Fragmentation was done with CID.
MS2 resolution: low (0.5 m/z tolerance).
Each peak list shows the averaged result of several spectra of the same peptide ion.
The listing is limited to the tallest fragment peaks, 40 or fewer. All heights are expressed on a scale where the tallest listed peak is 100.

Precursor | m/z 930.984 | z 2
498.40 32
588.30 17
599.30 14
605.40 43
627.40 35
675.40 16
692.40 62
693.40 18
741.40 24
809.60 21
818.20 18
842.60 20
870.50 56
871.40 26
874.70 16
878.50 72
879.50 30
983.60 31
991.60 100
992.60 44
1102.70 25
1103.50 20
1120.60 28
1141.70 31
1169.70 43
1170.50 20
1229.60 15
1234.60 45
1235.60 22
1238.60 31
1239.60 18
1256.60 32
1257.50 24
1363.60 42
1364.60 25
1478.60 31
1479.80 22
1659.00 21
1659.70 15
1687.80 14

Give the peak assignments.
605.40	y5
692.40	y6
878.50	y7
991.60	y8
1120.60	y9
1234.60	y10
1363.60	y11
1478.60	y12
818.20	y13^2+
874.70	y14^2+
498.40	b4
627.40	b5
741.40	b6
870.50	b7
983.60	b8
1169.70	b9
1256.60	b10
588.30	y5-NH3
675.40	y6-NH3
1102.70	y9-H2O
1238.60	b10-H2O
599.30	a5
693.40	y6 13C
871.40	b7 13C
879.50	y7 13C
992.60	y8 13C
1103.50	y9-H2O 13C
1170.50	b9 13C
1235.60	y10 13C
1257.50	b10 13C
1364.60	y11 13C

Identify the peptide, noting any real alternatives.
LIRDENELWSPYGIR
Certainty: confident, 99%

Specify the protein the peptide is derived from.
Probable mannosyl-oligosaccharide glucosidase (SPAC6G10.09, O14255), residues 690 to 704.

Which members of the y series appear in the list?
y5, y6, y7, y8, y9, y10, y11, y12, y13 and y14.

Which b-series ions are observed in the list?
b4, b5, b6, b7, b8, b9 and b10.

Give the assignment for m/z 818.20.
That peak, m/z 818.20, is y13^2+: the last 13 residues (RDENELWSPYGIR), charge 2+.